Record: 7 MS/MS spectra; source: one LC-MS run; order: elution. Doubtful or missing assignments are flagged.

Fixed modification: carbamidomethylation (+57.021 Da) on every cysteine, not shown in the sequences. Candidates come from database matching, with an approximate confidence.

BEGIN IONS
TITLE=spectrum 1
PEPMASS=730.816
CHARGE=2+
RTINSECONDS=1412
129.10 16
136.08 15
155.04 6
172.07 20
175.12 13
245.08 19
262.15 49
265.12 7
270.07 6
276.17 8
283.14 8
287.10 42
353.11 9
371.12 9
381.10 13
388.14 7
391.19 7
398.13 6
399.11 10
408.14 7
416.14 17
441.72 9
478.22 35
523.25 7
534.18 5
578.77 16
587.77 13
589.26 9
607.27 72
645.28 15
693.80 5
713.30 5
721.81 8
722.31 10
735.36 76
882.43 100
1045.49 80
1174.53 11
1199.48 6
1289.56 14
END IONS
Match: GNDEYFKESESR (99%)
Cleavages seen: 10 of 11
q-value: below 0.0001
Measured neutral mass: 1459.617 Da
Explained peaks: imm(Y) (136.08) | b2-NH3 (155.04) | b2 (172.07) | y1 (175.12) | int(DE) (245.08) | y2 (262.15) | b3-NH3 (270.07) | int(FK) (276.17) | b3 (287.10) | a4 (388.14) | y3 (391.19) | b4-H2O (398.13) | b4-NH3 (399.11) | int(DEY) (408.14) | b4 (416.14) | y7(2+) (441.72) | y4 (478.22) | y8(2+) (523.25) | y9-H2O(2+) (578.77) | y9(2+) (587.77) | y5-H2O (589.26) | y5 (607.27) | y10(2+) (645.28) | y11-NH3(2+) (693.80) | precursor-H2O(2+) (721.81) | precursor-H2O(2+) iso1 (722.31) | y6 (735.36) | y7 (882.43) | y8 (1045.49) | y9 (1174.53) | b10 (1199.48) | y10 (1289.56)

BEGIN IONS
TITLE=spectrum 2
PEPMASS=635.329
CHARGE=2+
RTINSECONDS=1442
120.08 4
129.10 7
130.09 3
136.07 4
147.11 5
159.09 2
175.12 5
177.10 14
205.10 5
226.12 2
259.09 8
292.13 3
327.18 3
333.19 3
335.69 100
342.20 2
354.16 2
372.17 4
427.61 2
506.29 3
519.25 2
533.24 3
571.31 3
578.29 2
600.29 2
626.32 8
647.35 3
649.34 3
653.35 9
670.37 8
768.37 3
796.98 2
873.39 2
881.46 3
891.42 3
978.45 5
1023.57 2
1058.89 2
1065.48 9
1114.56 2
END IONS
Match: EEILDPQNRR (90%)
Cleavages seen: 4 of 9
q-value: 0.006
Measured neutral mass: 1268.643 Da
Explained peaks: y1 (175.12) | int(PQ) (226.12) | b2 (259.09) | y5-NH3(2+) (327.18) | y5(2+) (335.69) | int(ILD) (342.20) | b3-H2O (354.16) | b3 (372.17) | y8(2+) (506.29) | b5 (600.29) | precursor-H2O(2+) (626.32) | y5-NH3 (653.35) | y5 (670.37) | y6-NH3 (768.37) | y7-NH3 (881.46)

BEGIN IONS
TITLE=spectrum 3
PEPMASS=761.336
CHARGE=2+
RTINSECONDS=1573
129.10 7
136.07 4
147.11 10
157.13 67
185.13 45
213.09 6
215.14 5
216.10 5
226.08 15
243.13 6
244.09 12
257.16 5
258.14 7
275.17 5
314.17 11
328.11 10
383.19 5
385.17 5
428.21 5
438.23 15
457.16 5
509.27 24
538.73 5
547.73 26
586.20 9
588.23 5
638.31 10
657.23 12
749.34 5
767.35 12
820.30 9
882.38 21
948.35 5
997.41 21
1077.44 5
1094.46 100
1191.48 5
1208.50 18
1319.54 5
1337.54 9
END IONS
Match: ALENPDDEEAYQK (99%)
Cleavages seen: 11 of 12
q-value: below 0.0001
Measured neutral mass: 1520.657 Da
Explained peaks: y1-H2O (129.10) | imm(Y) (136.07) | y1 (147.11) | a2 (157.13) | b2 (185.13) | int(PD) (213.09) | int(LE-CO) (215.14) | int(EN-CO) (216.10) | int(EN-H2O) (226.08) | int(LE) (243.13) | int(EN) (244.09) | y2-H2O (257.16) | y2-NH3 (258.14) | y2 (275.17) | b3 (314.17) | int(PDD) (328.11) | b4 (428.21) | y3 (438.23) | int(PDDE) (457.16) | y4 (509.27) | y9-H2O(2+) (538.73) | y9(2+) (547.73) | int(PDDEE) (586.20) | y5 (638.31) | int(PDDEEA) (657.23) | y6-H2O (749.34) | y6 (767.35) | y7 (882.38) | y8 (997.41) | y9-NH3 (1077.44) | y9 (1094.46) | y10-NH3 (1191.48) | y10 (1208.50) | y11-H2O (1319.54) | y11 (1337.54)

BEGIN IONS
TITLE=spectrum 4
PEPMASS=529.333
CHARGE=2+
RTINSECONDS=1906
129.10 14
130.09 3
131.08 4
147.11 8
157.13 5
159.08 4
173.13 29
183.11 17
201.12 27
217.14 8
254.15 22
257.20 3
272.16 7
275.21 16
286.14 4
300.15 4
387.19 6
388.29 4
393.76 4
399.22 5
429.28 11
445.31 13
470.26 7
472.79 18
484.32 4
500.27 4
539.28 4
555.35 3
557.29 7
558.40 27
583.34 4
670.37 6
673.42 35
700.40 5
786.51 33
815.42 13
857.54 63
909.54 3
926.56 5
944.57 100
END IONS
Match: ISALDLGIKK (99%)
Cleavages seen: 9 of 9
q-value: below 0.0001
Measured neutral mass: 1056.651 Da
Explained peaks: y1-H2O (129.10) | y1-NH3 (130.09) | int(SA-CO) (131.08) | y1 (147.11) | int(SA) (159.08) | a2 (173.13) | b2-H2O (183.11) | b2 (201.12) | b3-H2O (254.15) | y2-H2O (257.20) | b3 (272.16) | y2 (275.21) | int(DLG) (286.14) | int(ALD) (300.15) | int(SALD) (387.19) | y3 (388.29) | y7(2+) (393.76) | int(LDLG) (399.22) | y8(2+) (429.28) | y4 (445.31) | y9(2+) (472.79) | b5 (500.27) | y5 (558.40) | b7 (670.37) | y6 (673.42) | y7 (786.51) | y8 (857.54) | y9-H2O (926.56) | y9 (944.57)

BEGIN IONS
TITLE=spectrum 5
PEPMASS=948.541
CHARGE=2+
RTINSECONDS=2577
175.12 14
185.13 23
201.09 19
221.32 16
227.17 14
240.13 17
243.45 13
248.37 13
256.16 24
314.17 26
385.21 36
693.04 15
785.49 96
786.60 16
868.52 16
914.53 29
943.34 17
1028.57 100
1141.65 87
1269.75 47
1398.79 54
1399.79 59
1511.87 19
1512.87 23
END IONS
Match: ALAELEKLNEPLSTVIR (99%)
Cleavages seen: 10 of 16
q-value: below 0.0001
Measured neutral mass: 1895.067 Da
Explained peaks: y1 (175.12) | b2 (185.13) | int(AE) (201.09) | b3 (256.16) | int(LAE) (314.17) | b4 (385.21) | y7 (785.49) | b8 (868.52) | y8 (914.53) | y9 (1028.57) | y10 (1141.65) | y11 (1269.75) | y12 (1398.79) | y12 iso1 (1399.79) | y13 (1511.87) | y13 iso1 (1512.87)

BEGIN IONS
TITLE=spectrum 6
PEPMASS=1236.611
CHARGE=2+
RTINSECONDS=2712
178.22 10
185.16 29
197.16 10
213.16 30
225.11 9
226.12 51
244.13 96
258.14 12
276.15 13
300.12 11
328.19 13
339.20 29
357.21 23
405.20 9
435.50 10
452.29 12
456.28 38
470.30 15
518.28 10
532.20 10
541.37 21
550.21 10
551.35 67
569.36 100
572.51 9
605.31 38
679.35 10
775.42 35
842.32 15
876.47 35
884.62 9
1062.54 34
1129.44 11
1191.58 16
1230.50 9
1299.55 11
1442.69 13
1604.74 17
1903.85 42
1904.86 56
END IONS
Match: VLDKLPSDYSYEWTGLSLEEK (99%)
Cleavages seen: 13 of 20
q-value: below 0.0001
Measured neutral mass: 2471.207 Da
Explained peaks: a2 (185.16) | b2 (213.16) | int(DK) (244.13) | y2-H2O (258.14) | y2 (276.15) | int(PSD) (300.12) | b3 (328.19) | int(LDK) (357.21) | y3 (405.20) | b4 (456.28) | int(LDKL) (470.30) | y4 (518.28) | a5 (541.37) | int(PSDYS) (550.21) | b5-H2O (551.35) | b5 (569.36) | y5 (605.31) | y7 (775.42) | y8 (876.47) | y9 (1062.54) | y10 (1191.58) | y13 (1604.74) | y16 (1903.85) | y16 iso1 (1904.86)

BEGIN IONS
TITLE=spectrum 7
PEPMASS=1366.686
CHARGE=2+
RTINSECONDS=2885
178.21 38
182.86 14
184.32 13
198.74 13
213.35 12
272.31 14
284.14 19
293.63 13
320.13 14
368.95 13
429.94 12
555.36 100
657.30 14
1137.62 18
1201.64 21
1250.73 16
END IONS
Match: ATM(ox)ITPWSTNAVEITQNM(ox)GVPGIIR (60%)
Measured neutral mass: 2731.357 Da
Explained peaks: b3 (320.13) | y5 (555.36) | int(PWSTNA) (657.30) | y11 (1201.64) | y12-CH4SO (1250.73)

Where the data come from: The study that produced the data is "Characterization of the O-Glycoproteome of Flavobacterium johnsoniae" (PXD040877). Material from Flavobacterium johnsoniae UW101 was analysed. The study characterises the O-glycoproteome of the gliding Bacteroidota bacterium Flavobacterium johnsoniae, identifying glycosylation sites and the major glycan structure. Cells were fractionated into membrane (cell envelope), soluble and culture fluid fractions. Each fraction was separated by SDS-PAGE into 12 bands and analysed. The sample: strain: UW101; extract: SDS-PAGE gel bands, trypsin digest. The proteins underwent trypsin digestion. MS instrument: Orbitrap Fusion Lumos.